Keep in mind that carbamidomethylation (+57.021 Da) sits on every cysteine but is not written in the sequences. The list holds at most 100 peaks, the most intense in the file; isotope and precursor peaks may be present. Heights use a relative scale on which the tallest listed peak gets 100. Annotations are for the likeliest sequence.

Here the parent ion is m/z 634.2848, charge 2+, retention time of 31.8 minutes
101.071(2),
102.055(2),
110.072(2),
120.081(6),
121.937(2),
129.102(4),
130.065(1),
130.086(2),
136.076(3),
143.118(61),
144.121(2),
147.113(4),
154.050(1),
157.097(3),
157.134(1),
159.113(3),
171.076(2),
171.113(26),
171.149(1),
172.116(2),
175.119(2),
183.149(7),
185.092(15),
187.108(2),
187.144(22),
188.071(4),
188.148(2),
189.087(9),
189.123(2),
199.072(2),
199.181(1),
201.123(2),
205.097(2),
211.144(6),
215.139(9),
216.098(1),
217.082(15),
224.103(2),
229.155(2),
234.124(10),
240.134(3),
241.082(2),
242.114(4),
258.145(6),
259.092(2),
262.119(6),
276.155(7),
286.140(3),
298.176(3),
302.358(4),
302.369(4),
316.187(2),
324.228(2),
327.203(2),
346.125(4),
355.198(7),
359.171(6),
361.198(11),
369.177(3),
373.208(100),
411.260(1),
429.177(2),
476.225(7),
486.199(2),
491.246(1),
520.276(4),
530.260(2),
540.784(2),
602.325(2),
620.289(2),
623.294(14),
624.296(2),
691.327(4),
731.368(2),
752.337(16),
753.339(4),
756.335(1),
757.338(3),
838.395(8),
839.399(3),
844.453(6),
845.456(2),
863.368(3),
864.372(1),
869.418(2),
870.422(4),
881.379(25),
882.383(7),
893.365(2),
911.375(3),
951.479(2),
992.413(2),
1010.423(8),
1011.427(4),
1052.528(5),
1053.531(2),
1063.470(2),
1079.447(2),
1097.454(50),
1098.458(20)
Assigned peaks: imm. E at 102.055, imm. F at 120.081, a2+ at 143.118, a2+ iso1 at 144.121, internal VS-CO at 159.113, b2+ at 171.113, b2+ iso1 at 172.116, internal VS at 187.108, internal SE-CO at 189.087, internal SE-H2O at 199.072, y1+ at 205.097, internal SE at 217.082, b3-H2O+ at 240.134, internal EE-H2O at 241.082, b3+ at 258.145, internal EE at 259.092, internal SEE at 346.125, y2+ at 361.198, b4-H2O+ at 369.177, y3+ at 476.225, y4+ at 623.294, y4+ iso1 at 624.296, y5+ at 752.337, y5+ iso1 at 753.339, y6-H2O+ at 863.368, y6-H2O+ iso1 at 864.372, y6+ at 881.379, y6+ iso1 at 882.383, y7-H2O+ at 992.413, y7+ at 1010.423, y7+ iso1 at 1011.427, b9+ at 1063.470, y8-H2O+ at 1079.447, y8+ at 1097.454, y8+ iso1 at 1098.458
Putative peptide: AVSEEEFDRW, probability 99%
Chemical formula: C56H78N14O20 | Error: +2.7 ppm | Intensity explained: 50% | Order not shown by the fragments: A1-V2

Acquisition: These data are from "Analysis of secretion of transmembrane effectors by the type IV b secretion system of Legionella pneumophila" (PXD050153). Organism: Legionella pneumophila. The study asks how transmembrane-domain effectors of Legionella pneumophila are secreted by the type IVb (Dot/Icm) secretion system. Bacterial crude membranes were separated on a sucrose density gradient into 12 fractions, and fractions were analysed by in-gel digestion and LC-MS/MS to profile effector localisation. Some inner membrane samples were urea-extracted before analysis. Digest: trypsin. Precursors were fragmented using HCD; instrument: Q Exactive.